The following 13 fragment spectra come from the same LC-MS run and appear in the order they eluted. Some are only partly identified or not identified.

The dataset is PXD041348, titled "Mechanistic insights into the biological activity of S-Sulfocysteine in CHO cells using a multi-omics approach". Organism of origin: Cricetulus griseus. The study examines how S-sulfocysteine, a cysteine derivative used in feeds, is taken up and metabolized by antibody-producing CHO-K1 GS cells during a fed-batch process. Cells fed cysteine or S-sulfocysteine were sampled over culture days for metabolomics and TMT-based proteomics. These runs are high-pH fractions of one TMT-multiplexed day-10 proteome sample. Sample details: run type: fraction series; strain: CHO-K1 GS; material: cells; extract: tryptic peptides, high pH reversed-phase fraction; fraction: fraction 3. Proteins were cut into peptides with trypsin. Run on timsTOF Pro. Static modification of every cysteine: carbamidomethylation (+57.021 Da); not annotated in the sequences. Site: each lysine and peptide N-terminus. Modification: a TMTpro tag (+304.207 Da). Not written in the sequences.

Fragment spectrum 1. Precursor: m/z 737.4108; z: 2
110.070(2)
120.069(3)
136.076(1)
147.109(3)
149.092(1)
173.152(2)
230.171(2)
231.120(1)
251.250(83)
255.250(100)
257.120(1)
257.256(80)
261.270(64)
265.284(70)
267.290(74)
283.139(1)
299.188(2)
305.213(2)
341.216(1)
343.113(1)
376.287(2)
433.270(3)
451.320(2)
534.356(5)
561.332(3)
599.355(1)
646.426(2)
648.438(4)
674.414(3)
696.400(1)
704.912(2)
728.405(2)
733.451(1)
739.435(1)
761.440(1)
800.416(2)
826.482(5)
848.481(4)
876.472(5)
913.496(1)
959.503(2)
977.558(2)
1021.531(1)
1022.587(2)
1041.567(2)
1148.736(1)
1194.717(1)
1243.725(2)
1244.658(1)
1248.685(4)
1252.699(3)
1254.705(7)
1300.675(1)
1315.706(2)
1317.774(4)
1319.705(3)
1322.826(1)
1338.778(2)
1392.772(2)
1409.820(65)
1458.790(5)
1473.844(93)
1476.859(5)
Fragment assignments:
ion	m/z
tag ion	305.213
b1	433.270
y1	451.320
y2-CH4SO	534.356
b2	561.332
a3	646.426
b3	674.414
p-H2O++	728.405
a4	733.451
b4	761.440
y4	800.416
a5	848.481
b5	876.472
y5	913.496
b6-CH4SO	959.503
y6-CH4SO	977.558
y6	1041.567
Possible peptides:
#1 QQLSDM[+15.9949]K - probable
Modified residues: oxidation on M6 | Matched intensity: 6%

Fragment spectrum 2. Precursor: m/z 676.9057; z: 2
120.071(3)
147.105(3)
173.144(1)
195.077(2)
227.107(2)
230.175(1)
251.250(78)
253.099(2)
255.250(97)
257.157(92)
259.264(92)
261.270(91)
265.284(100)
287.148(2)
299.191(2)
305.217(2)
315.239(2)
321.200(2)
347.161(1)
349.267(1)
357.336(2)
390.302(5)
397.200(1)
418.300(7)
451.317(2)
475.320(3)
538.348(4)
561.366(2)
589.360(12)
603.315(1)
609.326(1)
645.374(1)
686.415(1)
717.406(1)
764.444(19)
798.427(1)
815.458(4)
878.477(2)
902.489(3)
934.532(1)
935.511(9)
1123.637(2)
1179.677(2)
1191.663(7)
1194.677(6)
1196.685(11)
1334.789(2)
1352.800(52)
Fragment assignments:
ion	m/z
a1	390.302
b1	418.300
y1	451.317
b2	475.320
y2	538.348
a3	561.366
b3	589.360
b4	686.415
y4	764.444
b5-NH3	798.427
b5	815.458
y5	878.477
b6	902.489
y6	935.511
p	1352.800
Possible peptides:
#1 IGNPESK - probable
Modified residues: only the fixed ones | Matched intensity: 17%

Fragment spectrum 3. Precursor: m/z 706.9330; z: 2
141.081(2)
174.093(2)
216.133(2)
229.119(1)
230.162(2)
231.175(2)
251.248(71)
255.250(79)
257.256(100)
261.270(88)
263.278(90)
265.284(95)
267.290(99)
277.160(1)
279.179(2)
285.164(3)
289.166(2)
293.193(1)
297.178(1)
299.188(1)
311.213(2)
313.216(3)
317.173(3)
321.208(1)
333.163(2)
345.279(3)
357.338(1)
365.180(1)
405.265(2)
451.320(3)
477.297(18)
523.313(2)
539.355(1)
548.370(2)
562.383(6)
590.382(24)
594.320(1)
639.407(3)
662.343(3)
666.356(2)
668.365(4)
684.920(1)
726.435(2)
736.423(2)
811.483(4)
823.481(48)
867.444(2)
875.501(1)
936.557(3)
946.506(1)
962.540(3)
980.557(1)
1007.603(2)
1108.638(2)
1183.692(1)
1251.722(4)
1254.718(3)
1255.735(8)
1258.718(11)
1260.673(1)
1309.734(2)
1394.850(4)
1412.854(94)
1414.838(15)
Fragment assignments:
ion	m/z
y1	451.320
b2	477.297
a3	562.383
b3	590.382
y3	639.407
y4	726.435
y5	823.481
b6	875.501
y6	936.557
b7	962.540
y7	1007.603
p	1412.854
Possible peptides:
#1 TAIPSTSK - probable
Modified residues: only the fixed ones | Matched intensity: 22%

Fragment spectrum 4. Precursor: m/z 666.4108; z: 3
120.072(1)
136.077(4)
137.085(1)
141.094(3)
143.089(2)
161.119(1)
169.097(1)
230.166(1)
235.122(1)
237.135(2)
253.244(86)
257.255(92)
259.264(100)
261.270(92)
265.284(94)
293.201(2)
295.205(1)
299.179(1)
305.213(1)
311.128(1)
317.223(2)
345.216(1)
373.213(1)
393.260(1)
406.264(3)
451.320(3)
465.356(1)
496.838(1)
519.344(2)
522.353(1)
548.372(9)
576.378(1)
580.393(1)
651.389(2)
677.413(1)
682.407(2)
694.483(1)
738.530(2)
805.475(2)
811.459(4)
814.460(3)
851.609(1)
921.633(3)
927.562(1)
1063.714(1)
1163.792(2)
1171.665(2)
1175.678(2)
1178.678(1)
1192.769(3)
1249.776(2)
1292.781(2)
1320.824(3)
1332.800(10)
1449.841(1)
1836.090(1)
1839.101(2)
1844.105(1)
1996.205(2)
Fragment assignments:
ion	m/z
tag ion	305.213
y1	451.320
b4++	496.838
y2	548.372
y3	677.413
y5	805.475
b3	921.633
b5	1063.714
b6	1192.769
b7	1249.776
b8	1320.824
b9	1449.841
Possible peptides:
#1 KLAAAEGAEPK - probable
Modified residues: only the fixed ones | Matched intensity: 5%

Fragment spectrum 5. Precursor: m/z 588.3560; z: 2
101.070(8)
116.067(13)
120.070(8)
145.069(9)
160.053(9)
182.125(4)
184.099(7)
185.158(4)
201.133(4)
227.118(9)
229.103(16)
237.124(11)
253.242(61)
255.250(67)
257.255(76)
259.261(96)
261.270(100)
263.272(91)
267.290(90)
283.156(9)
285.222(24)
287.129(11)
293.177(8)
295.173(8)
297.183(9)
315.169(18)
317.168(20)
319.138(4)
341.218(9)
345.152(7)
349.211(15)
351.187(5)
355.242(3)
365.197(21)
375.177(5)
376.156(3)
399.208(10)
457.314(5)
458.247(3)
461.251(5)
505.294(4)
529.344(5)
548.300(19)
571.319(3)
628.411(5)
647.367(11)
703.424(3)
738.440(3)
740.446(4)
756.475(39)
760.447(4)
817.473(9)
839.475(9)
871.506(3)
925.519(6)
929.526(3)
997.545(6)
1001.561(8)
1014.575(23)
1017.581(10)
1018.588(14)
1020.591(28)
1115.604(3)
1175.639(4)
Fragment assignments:
ion	m/z
imm(Q)	101.070
y5	529.344
b2	548.300
y6	628.411
b3	647.367
y7	756.475
b4	760.447
b5	817.473
Possible peptides:
#1 DQVLGLAR - probable
Modified residues: only the fixed ones | Matched intensity: 9%

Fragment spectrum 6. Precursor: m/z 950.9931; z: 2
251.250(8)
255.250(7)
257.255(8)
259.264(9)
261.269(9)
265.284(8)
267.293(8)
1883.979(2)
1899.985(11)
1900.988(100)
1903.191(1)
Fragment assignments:
ion	m/z
p	1900.988
Possible peptides:
#1 LQVSSQCTGLYGQR - uncertain

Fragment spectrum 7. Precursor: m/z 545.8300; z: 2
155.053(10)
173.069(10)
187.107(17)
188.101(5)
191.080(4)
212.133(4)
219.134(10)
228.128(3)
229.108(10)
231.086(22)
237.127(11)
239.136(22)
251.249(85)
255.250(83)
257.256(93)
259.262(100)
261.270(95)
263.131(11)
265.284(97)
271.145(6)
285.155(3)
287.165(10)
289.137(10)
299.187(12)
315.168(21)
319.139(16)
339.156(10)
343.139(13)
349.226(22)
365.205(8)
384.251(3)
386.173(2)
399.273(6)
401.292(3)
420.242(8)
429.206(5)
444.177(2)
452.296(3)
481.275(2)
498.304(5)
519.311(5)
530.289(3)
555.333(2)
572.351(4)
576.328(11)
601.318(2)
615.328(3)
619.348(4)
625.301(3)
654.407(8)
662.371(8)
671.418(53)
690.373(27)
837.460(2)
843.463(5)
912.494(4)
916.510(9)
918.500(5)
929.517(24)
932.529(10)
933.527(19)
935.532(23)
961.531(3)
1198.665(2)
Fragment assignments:
ion	m/z
y3	401.292
b1	420.242
y4-NH3	498.304
b2	519.311
y5-NH3	555.333
y5	572.351
b3	576.328
y6	671.418
b4	690.373
Possible peptides:
#1 DVGNLLR - probable
Modified residues: only the fixed ones | Matched intensity: 11%

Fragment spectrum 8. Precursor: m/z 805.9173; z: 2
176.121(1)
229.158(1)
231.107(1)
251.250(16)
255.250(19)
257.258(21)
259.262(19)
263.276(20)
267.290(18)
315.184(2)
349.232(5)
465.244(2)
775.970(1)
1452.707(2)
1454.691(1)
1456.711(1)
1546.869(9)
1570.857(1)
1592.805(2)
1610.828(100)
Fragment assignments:
ion	m/z
b1	465.244
p	1610.828
Possible peptides:
#1 CMASALAQEAVR - uncertain

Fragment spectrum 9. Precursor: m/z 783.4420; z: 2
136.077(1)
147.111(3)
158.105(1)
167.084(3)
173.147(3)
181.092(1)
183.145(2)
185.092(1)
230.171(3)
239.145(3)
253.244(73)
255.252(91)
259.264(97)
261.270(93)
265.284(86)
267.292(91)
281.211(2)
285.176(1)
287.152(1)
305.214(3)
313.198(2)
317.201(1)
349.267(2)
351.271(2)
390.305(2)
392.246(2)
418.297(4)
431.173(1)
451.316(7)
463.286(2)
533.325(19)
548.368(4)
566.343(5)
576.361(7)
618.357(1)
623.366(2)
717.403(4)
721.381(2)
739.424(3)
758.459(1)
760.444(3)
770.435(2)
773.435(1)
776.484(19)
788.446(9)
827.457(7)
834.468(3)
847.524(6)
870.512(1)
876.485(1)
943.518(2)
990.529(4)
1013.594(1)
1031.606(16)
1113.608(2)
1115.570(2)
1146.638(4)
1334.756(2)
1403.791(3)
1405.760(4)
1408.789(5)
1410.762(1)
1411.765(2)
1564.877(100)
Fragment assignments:
ion	m/z
imm(Y)	136.077
tag ion	305.214
b1	392.246
y1	451.316
b2	463.286
a3	548.368
y2	566.343
b3	576.361
y3	623.366
b4	739.424
y4	770.435
y5	827.457
b6	943.518
y6	990.529
b8	1115.570
Possible peptides:
#1 SAIYGFGDK - probable
Modified residues: only the fixed ones | Matched intensity: 6%
Probable second peptide in the scan: IDPSAPLDK/2 at m/z 782.46, with b2 533.325, y4 776.484, b5 788.446, y5 847.524, y7 1031.606, b8 1113.608

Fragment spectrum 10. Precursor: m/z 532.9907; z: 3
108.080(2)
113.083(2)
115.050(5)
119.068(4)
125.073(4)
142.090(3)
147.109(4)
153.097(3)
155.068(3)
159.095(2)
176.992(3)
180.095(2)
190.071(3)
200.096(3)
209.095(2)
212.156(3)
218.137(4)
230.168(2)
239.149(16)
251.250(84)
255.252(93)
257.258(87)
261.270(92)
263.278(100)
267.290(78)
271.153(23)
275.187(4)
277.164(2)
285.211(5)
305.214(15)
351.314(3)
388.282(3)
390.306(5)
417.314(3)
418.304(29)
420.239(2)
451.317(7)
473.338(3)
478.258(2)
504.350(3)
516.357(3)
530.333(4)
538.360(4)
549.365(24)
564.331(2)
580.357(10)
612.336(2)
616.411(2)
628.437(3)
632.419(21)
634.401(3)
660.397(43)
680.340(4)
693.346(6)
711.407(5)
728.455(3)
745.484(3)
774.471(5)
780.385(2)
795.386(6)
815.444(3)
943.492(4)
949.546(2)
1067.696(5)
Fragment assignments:
ion	m/z
tag ion	305.214
a1	390.306
b1	418.304
y1	451.317
a2	504.350
y2	580.357
b3	660.397
y3	711.407
Possible peptides:
#1 INQILMEK - probable
Modified residues: only the fixed ones | Matched intensity: 13%

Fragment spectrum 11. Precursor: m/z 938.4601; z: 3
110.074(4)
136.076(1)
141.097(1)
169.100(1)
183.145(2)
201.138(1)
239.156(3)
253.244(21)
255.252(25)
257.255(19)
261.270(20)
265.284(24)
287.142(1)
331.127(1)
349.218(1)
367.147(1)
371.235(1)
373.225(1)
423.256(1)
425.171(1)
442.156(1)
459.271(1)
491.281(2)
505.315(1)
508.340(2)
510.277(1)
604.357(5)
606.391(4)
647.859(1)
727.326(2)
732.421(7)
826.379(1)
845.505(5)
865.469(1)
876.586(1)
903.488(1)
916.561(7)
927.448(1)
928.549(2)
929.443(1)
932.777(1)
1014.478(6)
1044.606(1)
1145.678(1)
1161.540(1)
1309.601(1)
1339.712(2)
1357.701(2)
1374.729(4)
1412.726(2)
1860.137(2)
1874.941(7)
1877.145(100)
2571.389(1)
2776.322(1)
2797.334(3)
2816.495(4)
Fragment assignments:
ion	m/z
imm(H)	110.074
y3	373.225
b2	491.281
y4	510.277
b3	604.357
y6	727.326
b4	732.421
b5	845.505
y8	927.448
p-NH3+++	932.777
y9	1014.478
b7	1044.606
y10	1161.540
b10-NH3	1357.701
b10	1374.729
Possible peptides:
#1 DALQLAQTNDMFFSTVGCHPTR - probable
Modified residues: only the fixed ones | Matched intensity: 14%

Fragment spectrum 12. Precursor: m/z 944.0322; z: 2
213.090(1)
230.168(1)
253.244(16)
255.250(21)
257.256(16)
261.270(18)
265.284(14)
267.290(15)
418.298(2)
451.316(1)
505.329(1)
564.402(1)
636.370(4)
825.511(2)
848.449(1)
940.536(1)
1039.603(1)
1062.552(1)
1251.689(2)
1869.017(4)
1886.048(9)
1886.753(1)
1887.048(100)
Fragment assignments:
ion	m/z
b1	418.298
y1	451.316
b2	505.329
y2	564.402
b3	636.370
y4	825.511
b5	848.449
y5	940.536
y6	1039.603
b7	1062.552
y8	1251.689
p	1887.048
Possible peptides:
#1 ISMPDVDFNLK - probable
Modified residues: only the fixed ones | Matched intensity: 50%

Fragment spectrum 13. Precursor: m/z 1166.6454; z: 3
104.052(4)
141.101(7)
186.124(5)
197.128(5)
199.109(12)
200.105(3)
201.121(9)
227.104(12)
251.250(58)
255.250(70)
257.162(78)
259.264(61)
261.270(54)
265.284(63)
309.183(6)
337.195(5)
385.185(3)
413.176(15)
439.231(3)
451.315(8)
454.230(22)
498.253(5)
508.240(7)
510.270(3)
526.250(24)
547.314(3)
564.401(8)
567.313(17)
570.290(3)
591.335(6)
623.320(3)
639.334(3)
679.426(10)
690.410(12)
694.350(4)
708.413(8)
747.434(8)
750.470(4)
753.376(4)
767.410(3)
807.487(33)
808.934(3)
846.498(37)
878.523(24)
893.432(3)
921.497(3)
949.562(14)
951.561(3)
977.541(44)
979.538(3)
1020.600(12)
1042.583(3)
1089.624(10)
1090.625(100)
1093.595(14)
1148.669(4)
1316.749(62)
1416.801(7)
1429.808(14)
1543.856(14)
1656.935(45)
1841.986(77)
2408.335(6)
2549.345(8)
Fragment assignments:
ion	m/z
imm(M)	104.052
internal-PE-CO	199.109
internal-PE	227.104
internal-PAQAA	439.231
y1	451.315
internal-PEVQ	454.230
internal-PAQAAA	510.270
internal-PEGEL	526.250
y2	564.401
internal-PEVQL	567.313
b3	591.335
y3	679.426
b4	690.410
b5	747.434
y4	750.470
y5	807.487
b6	846.498
y6	878.523
y16++	921.497
y7	949.562
b7	977.541
y8	1020.600
b8	1090.625
y9	1148.669
y11	1316.749
y12	1429.808
b12	1543.856
b13	1656.935
y16	1841.986
y21	2408.335
b22	2549.345
Possible peptides:
#1 TGQVGVMLPEVQLPEGELPAQAAAGADLK - secure
Modified residues: only the fixed ones | Matched intensity: 55%